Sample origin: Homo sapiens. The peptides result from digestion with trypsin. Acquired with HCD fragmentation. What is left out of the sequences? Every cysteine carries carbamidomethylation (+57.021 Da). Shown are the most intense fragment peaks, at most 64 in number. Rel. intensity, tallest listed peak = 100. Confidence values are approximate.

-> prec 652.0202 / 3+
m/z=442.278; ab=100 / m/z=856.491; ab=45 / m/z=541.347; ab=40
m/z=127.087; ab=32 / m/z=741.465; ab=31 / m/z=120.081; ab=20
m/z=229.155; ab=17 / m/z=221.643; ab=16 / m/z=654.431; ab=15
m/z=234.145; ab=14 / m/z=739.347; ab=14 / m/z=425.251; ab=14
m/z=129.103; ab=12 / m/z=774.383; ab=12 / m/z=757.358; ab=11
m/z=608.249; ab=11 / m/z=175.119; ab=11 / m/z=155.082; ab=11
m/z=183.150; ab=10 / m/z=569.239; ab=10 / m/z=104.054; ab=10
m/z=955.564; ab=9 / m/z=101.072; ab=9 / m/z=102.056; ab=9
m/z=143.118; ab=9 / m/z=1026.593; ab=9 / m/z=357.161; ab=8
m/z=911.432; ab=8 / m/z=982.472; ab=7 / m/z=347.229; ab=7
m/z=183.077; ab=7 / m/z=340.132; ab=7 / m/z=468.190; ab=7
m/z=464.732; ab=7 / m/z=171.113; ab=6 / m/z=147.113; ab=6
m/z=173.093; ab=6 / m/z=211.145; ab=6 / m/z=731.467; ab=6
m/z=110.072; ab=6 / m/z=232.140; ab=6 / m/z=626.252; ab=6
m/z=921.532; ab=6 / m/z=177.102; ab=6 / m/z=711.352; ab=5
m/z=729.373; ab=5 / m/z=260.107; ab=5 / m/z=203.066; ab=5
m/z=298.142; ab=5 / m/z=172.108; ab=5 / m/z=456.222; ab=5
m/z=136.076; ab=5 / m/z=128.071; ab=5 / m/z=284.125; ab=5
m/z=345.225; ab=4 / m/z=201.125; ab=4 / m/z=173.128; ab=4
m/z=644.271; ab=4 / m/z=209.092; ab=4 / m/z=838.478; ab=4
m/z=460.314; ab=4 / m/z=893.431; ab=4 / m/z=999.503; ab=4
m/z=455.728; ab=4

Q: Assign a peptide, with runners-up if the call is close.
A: EPMQTGIK[+43.0058]AVDSLVPIGR
Estimated confidence: 0.99

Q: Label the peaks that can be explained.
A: immonium Q at 101.072; a1 at 102.056; immonium M at 104.054; internal GI-CO at 143.118; internal GI at 171.113; internal SL-CO at 173.128; y1 at 175.119; internal PI-CO at 183.150; internal SL at 201.125; internal DS at 203.066; b2-H2O at 209.092; internal PI at 211.145; y4²⁺ at 221.643; y2 at 232.140; internal MQ at 260.107; b3-H2O at 340.132; y3 at 345.225; internal PMQ at 357.161; y4-NH3 at 425.251; y4 at 442.278; b8-H2O²⁺ at 455.728; b8-NH3²⁺ at 456.222; b8²⁺ at 464.732; b4-H2O at 468.190; y5 at 541.347; b5-H2O at 569.239; b6 at 644.271; y6 at 654.431; b7-H2O at 739.347; y7 at 741.465; b7 at 757.358; y8-H2O at 838.478; y8 at 856.491; b8-NH3 at 911.432; y9 at 955.564; b9-NH3 at 982.472; b9 at 999.503; y10 at 1026.593

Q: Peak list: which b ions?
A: b6, b7, b8 and b9.